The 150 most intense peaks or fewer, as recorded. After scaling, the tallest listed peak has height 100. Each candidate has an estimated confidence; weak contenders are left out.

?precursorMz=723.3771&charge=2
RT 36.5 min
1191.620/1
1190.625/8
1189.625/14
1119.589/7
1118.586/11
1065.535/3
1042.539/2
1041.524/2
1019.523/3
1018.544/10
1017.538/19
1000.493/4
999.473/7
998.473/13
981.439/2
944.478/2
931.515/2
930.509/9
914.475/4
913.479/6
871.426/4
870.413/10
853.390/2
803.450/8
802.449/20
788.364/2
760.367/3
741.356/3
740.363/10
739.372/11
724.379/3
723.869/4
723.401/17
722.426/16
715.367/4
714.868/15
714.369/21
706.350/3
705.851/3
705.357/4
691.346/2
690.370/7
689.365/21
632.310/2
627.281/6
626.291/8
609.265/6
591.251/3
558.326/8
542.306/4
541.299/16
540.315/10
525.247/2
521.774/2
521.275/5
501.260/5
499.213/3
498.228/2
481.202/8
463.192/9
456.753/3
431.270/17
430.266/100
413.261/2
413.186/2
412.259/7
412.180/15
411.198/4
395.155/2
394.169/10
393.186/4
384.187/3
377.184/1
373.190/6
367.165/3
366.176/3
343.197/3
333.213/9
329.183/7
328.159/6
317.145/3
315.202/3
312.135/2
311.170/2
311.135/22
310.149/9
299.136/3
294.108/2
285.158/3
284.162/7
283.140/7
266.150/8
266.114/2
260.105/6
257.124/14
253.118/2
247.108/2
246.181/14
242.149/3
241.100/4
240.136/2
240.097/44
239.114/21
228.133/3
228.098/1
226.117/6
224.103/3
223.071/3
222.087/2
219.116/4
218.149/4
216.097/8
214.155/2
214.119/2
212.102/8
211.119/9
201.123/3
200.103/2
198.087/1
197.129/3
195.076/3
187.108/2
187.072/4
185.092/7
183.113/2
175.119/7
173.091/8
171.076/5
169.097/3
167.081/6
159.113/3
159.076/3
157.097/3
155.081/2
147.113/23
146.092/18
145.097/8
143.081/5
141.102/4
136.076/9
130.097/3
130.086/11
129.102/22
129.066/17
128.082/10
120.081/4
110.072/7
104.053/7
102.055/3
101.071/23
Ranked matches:
#1 QQATSQLMQPSVK (prob. 0.99)
PTMs: none; Theoretical neutral mass: 1444.7344 Da; Mass error: +3.6 ppm; Intensity explained: 70%; Bonds covered: 11 of 12; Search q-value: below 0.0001; Source protein: GH15549p (CG1809, Q9I7R7); Residues: 243-255; Protein's organism: Drosophila melanogaster
Labelled peaks: 101.071: a1, 104.053: imm M, 129.102: y1-H2O, 130.086: y1-NH3, 145.097: int. AT-CO, 147.113: y1, 155.081: int. AT-H2O, 157.097: int. PS-CO, 159.113: int. SV-CO, 167.081: int. PS-H2O, 169.097: int. SV-H2O, 173.091: int. AT, 185.092: int. PS, 187.108: int. SV, 198.087: int. SQ-H2O, 200.103: int. QA, 214.155: int. QL-CO, 216.097: int. SQ, 226.117: int. QP, 239.114: b2-H2O, 240.097: b2-NH3, 241.100: b2-NH3 M+1, 242.149: int. QL, 246.181: y2, 257.124: b2, 260.105: int. MQ, 266.150: int. PSV-H2O, 284.162: int. PSV, 299.136: int. TSQ-H2O, 310.149: b3-H2O, 311.135: b3-NH3, 311.170: int. SQL-H2O, 312.135: b3-NH3 M+1, 315.202: y3-H2O, 317.145: int. TSQ, 328.159: b3, 329.183: int. SQL, 333.213: y3, 373.190: int. QLM, 411.198: b4-H2O, 412.180: b4-NH3, 412.259: y4-H2O, 413.186: b4-NH3 M+1, 413.261: y4-H2O M+1, 430.266: y4, 431.270: y4 M+1, 456.753: y8-H2O++, 498.228: b5-H2O, 499.213: b5-NH3, 540.315: y5-H2O, 541.299: y5-NH3, 542.306: y5-NH3 M+1, 558.326: y5, 626.291: b6-H2O, 689.365: y6, 690.370: y6 M+1, 714.369: parent-H2O++, 714.868: parent-H2O++ M+1, 715.367: parent-H2O++ M+2, 739.372: b7-H2O, 740.363: b7-NH3, 802.449: y7, 803.450: y7 M+1, 870.413: b8-H2O, 913.479: y8-NH3, 914.475: y8-NH3 M+1, 930.509: y8, 931.515: y8 M+1, 998.473: b9-H2O, 999.473: b9-H2O M+1, 1017.538: y9, 1018.544: y9 M+1, 1118.586: y10, 1119.589: y10 M+1, 1189.625: y11, 1190.625: y11 M+1, 1191.620: y11 M+2

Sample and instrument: The sample analysed here came from Drosophila melanogaster. Digest: trypsin. Setup: Q Exactive, HCD.